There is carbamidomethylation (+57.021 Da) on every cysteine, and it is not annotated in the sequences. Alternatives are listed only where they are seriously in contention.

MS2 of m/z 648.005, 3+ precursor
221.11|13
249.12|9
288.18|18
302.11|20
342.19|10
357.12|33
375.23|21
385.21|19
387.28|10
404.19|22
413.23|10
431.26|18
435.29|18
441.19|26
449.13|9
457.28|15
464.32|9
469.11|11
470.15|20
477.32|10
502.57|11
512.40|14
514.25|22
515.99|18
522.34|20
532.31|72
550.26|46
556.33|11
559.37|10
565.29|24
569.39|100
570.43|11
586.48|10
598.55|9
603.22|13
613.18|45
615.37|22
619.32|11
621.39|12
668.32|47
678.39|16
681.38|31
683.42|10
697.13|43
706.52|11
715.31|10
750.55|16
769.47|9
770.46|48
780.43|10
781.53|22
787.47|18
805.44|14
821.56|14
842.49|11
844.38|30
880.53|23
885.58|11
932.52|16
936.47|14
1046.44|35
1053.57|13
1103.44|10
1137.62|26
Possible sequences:
1) TAETFVGVPCVIVGHAER (0.99)
Modified residues: only the fixed ones | Calculated monoisotopic mass: 1940.9778 Da | Cleavages seen: 10 of 17 | Precursor neutral mass: 1940.993 Da
Peak labels: b3 at 302.11, y3 at 375.23, b4-18 at 385.21, b5 at 550.26, y5 or y10(2+) at 569.39, y11(2+) at 619.32, a6 at 621.39, y6 at 668.32, a7 or b13-18(2+) at 678.39, y13(2+) at 697.13, y14(2+) at 770.46, y7 at 781.53, b8-18 at 787.47, b8 at 805.44, y8 at 880.53, y16(2+) at 885.58, y10 at 1137.62

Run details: Taxon: Leishmania donovani. Recorded for this sample: strain: HU3; material: promastigote cells; time: mid-logarithmic growth phase; medium: RPMI with 10% fetal bovine serum and hemin. Proteins were cut into peptides with trypsin. Note that the instrument was LTQ Orbitrap Velos. Fragment m/z values are accurate only to about 0.5.